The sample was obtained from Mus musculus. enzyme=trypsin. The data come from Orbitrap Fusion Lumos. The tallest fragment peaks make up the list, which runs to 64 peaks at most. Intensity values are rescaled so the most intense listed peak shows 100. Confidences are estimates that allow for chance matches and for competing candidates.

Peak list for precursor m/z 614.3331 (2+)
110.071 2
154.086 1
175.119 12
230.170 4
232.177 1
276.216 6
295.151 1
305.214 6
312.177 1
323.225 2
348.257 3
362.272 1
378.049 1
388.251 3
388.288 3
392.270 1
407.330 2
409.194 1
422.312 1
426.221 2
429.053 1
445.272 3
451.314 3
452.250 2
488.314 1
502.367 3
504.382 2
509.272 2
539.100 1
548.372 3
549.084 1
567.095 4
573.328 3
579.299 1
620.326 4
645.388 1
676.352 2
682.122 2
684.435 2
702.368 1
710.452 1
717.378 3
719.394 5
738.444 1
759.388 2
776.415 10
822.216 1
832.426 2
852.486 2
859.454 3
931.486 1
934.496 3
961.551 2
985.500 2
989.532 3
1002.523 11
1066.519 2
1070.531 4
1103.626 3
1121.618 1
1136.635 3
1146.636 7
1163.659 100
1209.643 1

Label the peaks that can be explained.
{"175.119": "y1", "312.177": "y2", "426.221": "y4", "719.394": "y7", "776.415": "y8", "452.250": "b1", "509.272": "b2", "295.151": "y2-17", "409.194": "y4-17", "702.368": "y7-17", "759.388": "y8-17", "445.272": "b2-64", "738.444": "b5-64", "852.486": "b7-64", "110.071": "immonium H", "305.214": "intact tag"}

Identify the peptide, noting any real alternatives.
#1 [TMTpro]-M[Oxidation]GPPVGGHR (99%)

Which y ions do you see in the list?
y1, y2, y4, y7 and y8.

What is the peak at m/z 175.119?
m/z 175.119 = y1; the last residue (R), charge 1+.